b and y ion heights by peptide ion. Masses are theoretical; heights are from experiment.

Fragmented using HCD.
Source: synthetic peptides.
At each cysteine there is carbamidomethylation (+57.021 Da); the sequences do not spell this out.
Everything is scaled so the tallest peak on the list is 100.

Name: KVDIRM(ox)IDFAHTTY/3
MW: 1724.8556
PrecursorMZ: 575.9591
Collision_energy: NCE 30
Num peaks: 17
182.08 100 y1
228.17 7 b2
283.13 61 y2
343.20 21 b3
384.18 7 y3
494.27 22 b8++
521.24 9 y4
567.80 7 b9++
603.32 26 b10++
671.85 46 b11++
692.34 28 y11++
722.37 22 b12++
739.34 9 y6
749.85 58 y12++
772.90 10 b13++
799.39 53 y13++
1205.63 7 b10

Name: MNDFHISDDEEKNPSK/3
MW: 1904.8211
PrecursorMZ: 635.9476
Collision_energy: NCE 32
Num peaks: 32
147.11 63 y1
234.14 26 y2
246.09 30 b2
331.20 100 y3
351.69 8 y6++
361.12 41 b3
416.21 6 y7++
445.24 46 y4
473.73 38 y8++
531.24 7 y9++
538.21 5 b9++
573.34 38 y5
574.76 37 y10++
631.30 32 y11++
645.24 34 b5
699.83 58 y12++
702.38 24 y6
758.33 23 b6
773.36 44 y13++
788.32 9 b13++
830.88 48 y14++
836.85 6 b14++
887.90 96 y15++
946.45 12 y8
960.39 10 b8
1061.47 15 y9
1075.41 14 b9
1148.51 65 y10
1204.46 11 b10
1261.59 25 y11
1333.50 6 b11
1398.65 5 y12

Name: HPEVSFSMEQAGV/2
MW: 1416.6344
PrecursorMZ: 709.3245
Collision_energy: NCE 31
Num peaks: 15
118.09 47 y1
175.11 74 y2
235.12 55 b2
246.14 42 y3
463.23 19 b4
522.73 20 b9++
550.26 15 b5
622.27 16 b11++
697.33 63 b6
784.36 80 b7
915.40 89 b8
1044.45 100 b9
1172.50 46 b10
1243.54 14 b11
1300.56 15 b12

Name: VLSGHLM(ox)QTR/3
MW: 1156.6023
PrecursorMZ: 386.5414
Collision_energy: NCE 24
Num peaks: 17
175.12 2 y1
213.16 8 b2
276.17 2 y2
300.19 1 b3
332.68 1 y5++
401.21 25 y6++
404.23 3 y3
429.72 12 y7++
441.73 11 b8++
473.23 100 y8++
494.27 1 b5
529.77 52 y9++
551.26 9 y4
664.34 13 y5
801.40 1 y6
858.43 1 y7
945.46 1 y8

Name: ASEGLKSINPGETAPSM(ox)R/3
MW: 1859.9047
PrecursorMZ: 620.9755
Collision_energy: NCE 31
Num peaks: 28
159.08 8 b2
175.12 5 y1
253.62 23 y4++
288.12 2 b3
289.14 4 y5++
345.14 4 b4
409.19 5 y3
450.74 5 b9++
458.22 8 b5
481.22 27 y9++
499.27 3 b10++
506.24 100 y4
527.78 7 b11++
577.28 27 y5
586.32 4 b6
592.30 5 b12++
642.83 2 b13++
673.35 6 b7
678.32 42 y6
702.35 2 y13++
786.44 11 b8
807.37 16 y7
851.93 2 y16++
864.39 11 y8
900.48 57 b9
961.44 9 y9
1054.55 6 b11
1183.60 4 b12